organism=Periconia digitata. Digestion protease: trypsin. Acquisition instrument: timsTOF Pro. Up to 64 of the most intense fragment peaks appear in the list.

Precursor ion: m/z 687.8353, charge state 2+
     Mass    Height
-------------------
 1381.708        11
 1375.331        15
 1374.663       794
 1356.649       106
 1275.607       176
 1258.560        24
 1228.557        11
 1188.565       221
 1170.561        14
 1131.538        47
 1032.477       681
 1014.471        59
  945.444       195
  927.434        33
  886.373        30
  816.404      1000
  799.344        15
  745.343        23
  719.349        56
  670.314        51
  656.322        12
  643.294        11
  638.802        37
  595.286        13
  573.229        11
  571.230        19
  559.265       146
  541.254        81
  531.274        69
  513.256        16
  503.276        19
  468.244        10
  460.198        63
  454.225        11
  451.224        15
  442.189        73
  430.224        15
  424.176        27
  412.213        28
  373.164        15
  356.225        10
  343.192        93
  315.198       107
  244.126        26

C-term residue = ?
It is lysine (K).

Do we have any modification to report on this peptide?
None to report.

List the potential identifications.
VSGVSEPSEEQVK (very high, 99%)

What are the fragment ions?
244.126 -> b3, 315.198 -> a4, 343.192 -> b4, 356.225 -> y3-H2O, 412.213 -> b5-H2O, 430.224 -> b5, 503.276 -> y4, 531.274 -> a6, 541.254 -> b6-H2O, 559.265 -> b6, 571.230 -> int. PSEEQ, 656.322 -> b7, 719.349 -> y6, 816.404 -> y7, 927.434 -> y8-H2O, 945.444 -> y8, 1014.471 -> y9-H2O, 1032.477 -> y9, 1131.538 -> y10, 1170.561 -> y11-H2O, 1188.565 -> y11, 1228.557 -> b12, 1258.560 -> y12-NH3, 1275.607 -> y12, 1374.663 -> parent

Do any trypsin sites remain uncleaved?
The peptide contains none.

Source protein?
Nucleosome assembly protein (PDIGIT_LOCUS6380, A0A9W4UE43), residues 131 to 143.

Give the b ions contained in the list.
b3, b4, b5, b6, b7 and b12.